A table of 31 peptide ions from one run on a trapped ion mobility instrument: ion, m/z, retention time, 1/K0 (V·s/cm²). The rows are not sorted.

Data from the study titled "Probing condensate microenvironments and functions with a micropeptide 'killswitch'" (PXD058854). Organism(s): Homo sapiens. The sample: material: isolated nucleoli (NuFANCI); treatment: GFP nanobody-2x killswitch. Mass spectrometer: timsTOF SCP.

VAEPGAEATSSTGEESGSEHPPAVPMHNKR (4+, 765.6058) RT 18.6 min; 1/K0 = 0.934
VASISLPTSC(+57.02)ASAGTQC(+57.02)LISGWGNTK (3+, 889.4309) RT 47.3 min; 1/K0 = 1.049
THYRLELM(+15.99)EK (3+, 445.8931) RT 18.9 min; 1/K0 = 0.759
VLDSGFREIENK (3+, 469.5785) RT 26.1 min; 1/K0 = 0.775
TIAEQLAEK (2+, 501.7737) RT 21.4 min; 1/K0 = 0.824
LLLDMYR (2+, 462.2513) RT 38.9 min; 1/K0 = 0.814
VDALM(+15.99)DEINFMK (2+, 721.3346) RT 42.3 min; 1/K0 = 0.973
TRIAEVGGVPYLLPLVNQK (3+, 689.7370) RT 49.7 min; 1/K0 = 0.879
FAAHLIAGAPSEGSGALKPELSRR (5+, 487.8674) RT 31.5 min; 1/K0 = 0.845
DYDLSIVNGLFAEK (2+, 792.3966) RT 54.7 min; 1/K0 = 1.041
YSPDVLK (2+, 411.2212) RT 24.9 min; 1/K0 = 0.795
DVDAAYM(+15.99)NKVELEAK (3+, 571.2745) RT 31.9 min; 1/K0 = 0.824
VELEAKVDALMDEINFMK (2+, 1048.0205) RT 57.2 min; 1/K0 = 1.232
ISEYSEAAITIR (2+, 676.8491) RT 31.8 min; 1/K0 = 0.948
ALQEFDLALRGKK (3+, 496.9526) RT 30.9 min; 1/K0 = 0.760
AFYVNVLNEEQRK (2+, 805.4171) RT 34.1 min; 1/K0 = 1.085
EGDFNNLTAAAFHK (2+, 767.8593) RT 33.8 min; 1/K0 = 1.031
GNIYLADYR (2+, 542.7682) RT 29.0 min; 1/K0 = 0.856
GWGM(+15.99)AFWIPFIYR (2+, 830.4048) RT 62.6 min; 1/K0 = 1.066
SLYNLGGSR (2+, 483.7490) RT 24.4 min; 1/K0 = 0.819
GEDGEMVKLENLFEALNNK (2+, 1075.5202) RT 55.0 min; 1/K0 = 1.224
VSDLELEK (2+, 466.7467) RT 19.8 min; 1/K0 = 0.795
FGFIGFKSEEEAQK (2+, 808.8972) RT 35.8 min; 1/K0 = 1.107
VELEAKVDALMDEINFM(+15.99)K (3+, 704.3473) RT 51.9 min; 1/K0 = 0.864
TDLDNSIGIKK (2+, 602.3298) RT 21.2 min; 1/K0 = 0.915
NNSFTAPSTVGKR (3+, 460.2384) RT 17.3 min; 1/K0 = 0.774
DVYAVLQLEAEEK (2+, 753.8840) RT 43.9 min; 1/K0 = 1.038
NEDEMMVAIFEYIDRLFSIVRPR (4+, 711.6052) RT 64.9 min; 1/K0 = 0.948
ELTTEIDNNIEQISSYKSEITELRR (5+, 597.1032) RT 46.2 min; 1/K0 = 0.856
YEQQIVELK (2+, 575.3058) RT 36.1 min; 1/K0 = 0.907
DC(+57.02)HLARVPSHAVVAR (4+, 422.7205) RT 18.0 min; 1/K0 = 0.776